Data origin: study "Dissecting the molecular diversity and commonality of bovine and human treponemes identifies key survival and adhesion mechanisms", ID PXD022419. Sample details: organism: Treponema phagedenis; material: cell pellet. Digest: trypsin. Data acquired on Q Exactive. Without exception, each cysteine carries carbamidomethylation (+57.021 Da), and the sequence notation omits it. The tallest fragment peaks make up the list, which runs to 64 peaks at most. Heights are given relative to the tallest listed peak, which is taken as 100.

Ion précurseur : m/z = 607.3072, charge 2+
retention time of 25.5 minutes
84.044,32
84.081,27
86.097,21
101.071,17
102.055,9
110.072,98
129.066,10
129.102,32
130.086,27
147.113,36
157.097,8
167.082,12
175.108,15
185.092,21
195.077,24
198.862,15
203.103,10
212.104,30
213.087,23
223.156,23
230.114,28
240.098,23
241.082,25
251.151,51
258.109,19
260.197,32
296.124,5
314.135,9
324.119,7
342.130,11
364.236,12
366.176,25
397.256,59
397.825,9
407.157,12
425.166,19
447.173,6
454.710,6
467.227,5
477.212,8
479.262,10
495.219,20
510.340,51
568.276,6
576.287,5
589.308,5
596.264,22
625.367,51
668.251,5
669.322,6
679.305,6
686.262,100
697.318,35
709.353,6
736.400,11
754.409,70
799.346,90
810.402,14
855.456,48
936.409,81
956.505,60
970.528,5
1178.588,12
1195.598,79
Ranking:
#1 QETTEDIHIK: 99%
Chemical formula: C51H84N14O20
Precursor error: +1.0 ppm
Intensity explained: 75%
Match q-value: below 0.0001
Source protein: Peptidase, S41 family (TPHV1_300007, A0A0B7H0A6)
Residues the ladder does not order: Q1-E2
Fragment annotation:
84.044,32 [imm. E-H2O]
84.081,27 [imm. K-NH3]
86.097,21 [imm. L/I]
101.071,17 [a1]
102.055,9 [imm. E]
110.072,98 [imm. H]
129.066,10 [unassigned]
129.102,32 [y1-H2O]
130.086,27 [y1-NH3]
147.113,36 [y1]
157.097,8 [unassigned]
167.082,12 [unassigned]
175.108,15 [internal-TT-CO]
185.092,21 [internal-TT-H2O]
195.077,24 [unassigned]
198.862,15 [unassigned]
203.103,10 [internal-TT]
212.104,30 [unassigned]
213.087,23 [unassigned]
223.156,23 [internal-IH-CO]
230.114,28 [a2]
240.098,23 [b2-H2O]
241.082,25 [b2-NH3]
251.151,51 [internal-IH]
258.109,19 [b2]
260.197,32 [y2]
296.124,5 [unassigned]
314.135,9 [unassigned]
324.119,7 [unassigned]
342.130,11 [b3-NH3]
364.236,12 [internal-IHI]
366.176,25 [internal-DIH]
397.256,59 [y3]
397.825,9 [unassigned]
407.157,12 [unassigned]
425.166,19 [unassigned]
447.173,6 [internal-TTED]
454.710,6 [unassigned]
467.227,5 [unassigned]
477.212,8 [unassigned]
479.262,10 [internal-DIHI]
495.219,20 [internal-EDIH]
510.340,51 [y4]
568.276,6 [unassigned]
576.287,5 [unassigned]
589.308,5 [unassigned]
596.264,22 [unassigned]
625.367,51 [y5]
668.251,5 [unassigned]
669.322,6 [unassigned]
679.305,6 [unassigned]
686.262,100 [b6-H2O]
697.318,35 [unassigned]
709.353,6 [unassigned]
736.400,11 [y6-H2O]
754.409,70 [y6]
799.346,90 [b7-H2O]
810.402,14 [unassigned]
855.456,48 [y7]
936.409,81 [b8-H2O]
956.505,60 [y8]
970.528,5 [unassigned]
1178.588,12 [unassigned]
1195.598,79 [unassigned]